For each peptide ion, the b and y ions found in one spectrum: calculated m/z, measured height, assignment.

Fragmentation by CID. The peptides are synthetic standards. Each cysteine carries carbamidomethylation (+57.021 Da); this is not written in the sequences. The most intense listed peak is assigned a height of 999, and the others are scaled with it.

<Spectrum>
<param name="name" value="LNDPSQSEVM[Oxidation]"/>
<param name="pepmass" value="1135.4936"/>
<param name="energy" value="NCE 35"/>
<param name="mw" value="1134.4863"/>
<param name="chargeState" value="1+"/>
<masses>481.196 527.246 609.255 655.305 696.287 742.337 793.340 871.379 908.367 970.448 1022.410</masses>
<heights>30 10 60 210 30 170 609 420 270 999 20</heights>
<annotation>"y4" "b5" "y5" "b6" "y6" "b7" "y7" "b8" "y8" "b9" "y9"</annotation>
</Spectrum>

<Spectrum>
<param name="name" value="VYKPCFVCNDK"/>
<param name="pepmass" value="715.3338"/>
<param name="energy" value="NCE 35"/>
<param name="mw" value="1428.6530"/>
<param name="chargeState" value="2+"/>
<masses>263.139 391.234 520.220 536.213 584.268 635.282 642.281 648.317 665.800 782.350 795.386 894.454 942.381 1039.434 1167.529 1168.528 1283.555</masses>
<heights>20 20 30 50 450 30 10 10 30 30 20 40 20 999 60 30 30</heights>
<annotation>"b2" "b3" "y8 2+" "y4" "y9 2+" "y5" "b10 2+" "b5" "y10 2+" "y6" "b6" "b7" "y7" "y8" "y9" "b9" "b10"</annotation>
</Spectrum>

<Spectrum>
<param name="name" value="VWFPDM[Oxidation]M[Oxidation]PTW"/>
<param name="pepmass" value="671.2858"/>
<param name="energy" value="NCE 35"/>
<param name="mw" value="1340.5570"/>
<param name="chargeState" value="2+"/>
<masses>205.097 286.155 306.145 403.198 433.223 530.276 550.233 645.303 697.268 792.339 812.295 909.348 939.374 1056.417 1137.474</masses>
<heights>67 326 45 112 415 45 213 90 11 79 34 999 168 34 168</heights>
<annotation>"y1" "b2" "y2" "y3" "b3" "b4" "y4" "b5" "y5" "b6" "y6" "y7" "b7" "y8" "b9"</annotation>
</Spectrum>

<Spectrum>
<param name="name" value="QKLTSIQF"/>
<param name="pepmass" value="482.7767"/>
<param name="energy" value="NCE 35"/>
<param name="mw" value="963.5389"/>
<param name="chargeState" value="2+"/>
<masses>166.086 257.161 279.666 294.145 336.208 370.245 400.237 407.229 418.747 471.293 494.261 558.325 595.309 671.409 708.393 799.467</masses>
<heights>410 20 10 250 80 170 430 40 50 190 60 110 110 569 40 999</heights>
<annotation>"y1" "b2" "b5 2+" "y2" "b6 2+" "b3" "b7 2+" "y3" "y7 2+" "b4" "y4" "b5" "y5" "b6" "y6" "b7"</annotation>
</Spectrum>

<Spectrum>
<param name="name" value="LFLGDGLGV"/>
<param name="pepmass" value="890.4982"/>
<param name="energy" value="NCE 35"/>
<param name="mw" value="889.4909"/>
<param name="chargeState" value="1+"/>
<masses>288.192 374.244 431.265 460.240 517.262 546.292 603.314 630.346 716.398 773.419 777.414</masses>
<heights>20 20 90 60 150 200 240 450 999 619 50</heights>
<annotation>"y3" "b3" "b4" "y5" "y6" "b5" "b6" "y7" "b7" "b8" "y8"</annotation>
</Spectrum>

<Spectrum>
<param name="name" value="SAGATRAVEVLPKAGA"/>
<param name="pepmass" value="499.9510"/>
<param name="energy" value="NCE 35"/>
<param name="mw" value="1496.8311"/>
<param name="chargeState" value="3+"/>
<masses>159.076 216.098 222.134 272.646 278.676 287.135 308.164 328.211 346.208 357.698 388.183 392.732 422.220 442.266 443.261 471.754 477.785 528.296 544.284 555.835 556.345 576.822 606.359 615.321 640.870 641.878 655.414 670.388 676.388 704.899 705.907 714.389 784.456 843.432 942.500</masses>
<heights>40 20 40 20 30 30 20 40 20 70 20 50 260 70 909 539 999 549 110 100 250 80 230 80 50 120 150 539 10 70 80 80 90 70 100</heights>
<annotation>"b2" "b3" "y5 2+" "b6 2+" "y6 2+" "b4" "b7 2+" "y7 2+" "y4" "b8 2+" "b5" "y8 2+" "b9 2+" "y9 2+" "y5" "b10 2+" "y10 2+" "b11 2+" "b6" "y11 2+" "y6" "b12 2+" "y12 2+" "b7" "b13 2+" "y13 2+" "y7" "y14 2+" "b14 2+" "b15 2+" "y15 2+" "b8" "y8" "b9" "b10"</annotation>
</Spectrum>

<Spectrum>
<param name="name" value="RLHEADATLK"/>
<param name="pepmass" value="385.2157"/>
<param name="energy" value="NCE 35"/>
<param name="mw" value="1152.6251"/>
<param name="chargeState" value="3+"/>
<masses>147.113 181.126 204.129 216.644 260.197 268.651 270.192 274.158 304.169 309.676 361.245 361.683 374.198 397.201 407.251 432.282 442.727 447.725 499.269 504.267 536.294 547.309 607.331 618.346 747.388 894.443</masses>
<heights>342 29 257 57 143 771 314 57 571 86 542 799 999 257 885 371 285 457 200 514 86 485 29 342 171 29</heights>
<annotation>"y1" "y3 2+" "b3 2+" "y4 2+" "y2" "b4 2+" "b2" "y5 2+" "b5 2+" "y6 2+" "y3" "b6 2+" "y7 2+" "b7 2+" "b3" "y4" "y8 2+" "b8 2+" "y9 2+" "b9 2+" "b4" "y5" "b5" "y6" "y7" "b8"</annotation>
</Spectrum>

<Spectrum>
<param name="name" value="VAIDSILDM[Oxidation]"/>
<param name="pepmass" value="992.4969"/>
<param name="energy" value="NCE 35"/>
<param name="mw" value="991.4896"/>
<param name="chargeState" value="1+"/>
<masses>394.164 399.224 486.256 507.248 594.280 599.340 709.307 712.424 822.391 827.451 893.428</masses>
<heights>90 70 140 80 100 549 140 519 190 999 40</heights>
<annotation>"y3" "b4" "b5" "y4" "y5" "b6" "y6" "b7" "y7" "b8" "y8"</annotation>
</Spectrum>

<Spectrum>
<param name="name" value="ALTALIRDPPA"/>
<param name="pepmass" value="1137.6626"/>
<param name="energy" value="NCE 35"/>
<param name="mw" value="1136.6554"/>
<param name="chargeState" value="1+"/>
<masses>470.297 583.381 739.482 854.509 1048.615 1066.625</masses>
<heights>20 10 80 999 30 70</heights>
<annotation>"b5" "b6" "b7" "b8" "b10" "y10"</annotation>
</Spectrum>

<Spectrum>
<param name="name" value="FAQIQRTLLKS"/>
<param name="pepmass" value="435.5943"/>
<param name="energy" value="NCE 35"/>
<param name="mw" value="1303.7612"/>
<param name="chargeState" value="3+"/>
<masses>219.113 234.145 347.229 359.235 372.711 423.235 460.313 479.777 536.319 543.835 561.361 579.354 588.314 600.367 1071.631</masses>
<heights>150 20 100 70 30 260 30 470 130 999 140 300 20 40 10</heights>
<annotation>"b2" "y2" "y3" "y6 2+" "b6 2+" "b7 2+" "y4" "b8 2+" "b9 2+" "y9 2+" "y5" "y10 2+" "b5" "b10 2+" "b9"</annotation>
</Spectrum>

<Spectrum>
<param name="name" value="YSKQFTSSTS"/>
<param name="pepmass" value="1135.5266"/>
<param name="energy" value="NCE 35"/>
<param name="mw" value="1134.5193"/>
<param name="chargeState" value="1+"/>
<masses>482.209 507.256 629.278 654.325 755.372 757.336 842.404 885.431 929.436 972.463 1030.484</masses>
<heights>10 210 40 230 280 100 330 380 500 40 999</heights>
<annotation>"y5" "b4" "y6" "b5" "b6" "y7" "b7" "y8" "b8" "y9" "b9"</annotation>
</Spectrum>

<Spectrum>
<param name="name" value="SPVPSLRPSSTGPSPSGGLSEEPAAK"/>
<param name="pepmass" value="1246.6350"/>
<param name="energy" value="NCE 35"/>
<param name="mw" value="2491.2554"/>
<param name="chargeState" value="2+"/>
<masses>386.240 515.282 581.329 644.325 731.357 737.430 834.483 844.441 881.460 901.463 921.515 956.474 958.484 989.497 1008.547 1013.016 1045.516 1054.019 1102.545 1105.058 1109.595 1138.064 1142.569 1154.593 1166.616 1173.582 1203.119 1229.601 1263.669 1326.654 1350.701 1383.675 1447.754 1484.723 1534.786 1571.755 1591.807 1648.829 1755.840 1761.913 1848.945 1911.941 1977.988</masses>
<heights>160 50 10 30 100 130 10 30 20 50 40 30 70 20 50 20 60 70 20 999 120 30 210 180 100 130 40 100 20 60 160 100 10 40 50 30 50 40 130 100 30 30 130</heights>
<annotation>"y4" "y5" "b6" "y6" "y7" "b7" "b8" "y8" "b19 2+" "y9" "b9" "y20 2+" "y10" "b21 2+" "b10" "y21 2+" "y11" "b22 2+" "b23 2+" "y23 2+" "b11" "b24 2+" "y12" "y24 2+" "b12" "b25 2+" "y25 2+" "y13" "b13" "y14" "b14" "y15" "b15" "y16" "b16" "y17" "b17" "b18" "y19" "b19" "b20" "y20" "b21"</annotation>
</Spectrum>